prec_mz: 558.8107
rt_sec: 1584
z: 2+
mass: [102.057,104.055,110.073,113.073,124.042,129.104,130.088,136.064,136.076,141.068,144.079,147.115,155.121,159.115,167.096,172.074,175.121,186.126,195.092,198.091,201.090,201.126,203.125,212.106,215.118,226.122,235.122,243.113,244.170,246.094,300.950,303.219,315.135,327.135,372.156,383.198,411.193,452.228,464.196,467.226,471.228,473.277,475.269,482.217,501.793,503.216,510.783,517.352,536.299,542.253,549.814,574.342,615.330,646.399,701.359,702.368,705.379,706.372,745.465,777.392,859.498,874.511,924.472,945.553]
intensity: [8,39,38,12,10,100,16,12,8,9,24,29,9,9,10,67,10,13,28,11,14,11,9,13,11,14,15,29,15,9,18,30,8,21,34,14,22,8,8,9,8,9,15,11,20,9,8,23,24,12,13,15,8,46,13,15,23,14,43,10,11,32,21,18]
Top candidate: (+57.02)-GGAEVETLRK
Confidence: moderate
Interpreted peaks: 102.057: imm(E), 129.104: y1-H2O, 130.088: y1-NH3, 144.079: a2, 147.115: y1, 172.074: b2, 215.118: a3, 243.113: b3, 303.219: y2, 372.156: b4, 471.228: b5, 473.277: y8²⁺, 501.793: y9²⁺, 517.352: y4, 646.399: y5, 745.465: y6, 874.511: y7, 945.553: y8

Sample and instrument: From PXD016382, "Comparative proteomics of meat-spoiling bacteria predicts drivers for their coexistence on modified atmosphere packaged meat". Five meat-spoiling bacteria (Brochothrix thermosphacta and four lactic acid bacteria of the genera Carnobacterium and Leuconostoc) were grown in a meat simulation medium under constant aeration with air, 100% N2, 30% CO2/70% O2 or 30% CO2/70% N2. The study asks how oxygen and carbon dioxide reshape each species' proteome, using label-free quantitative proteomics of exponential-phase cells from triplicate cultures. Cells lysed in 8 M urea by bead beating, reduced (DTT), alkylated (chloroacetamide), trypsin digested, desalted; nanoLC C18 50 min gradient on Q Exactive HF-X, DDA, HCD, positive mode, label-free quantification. Proteins were proteolysed with trypsin. Note that the data were acquired on Q Exactive HF-X with HCD fragmentation.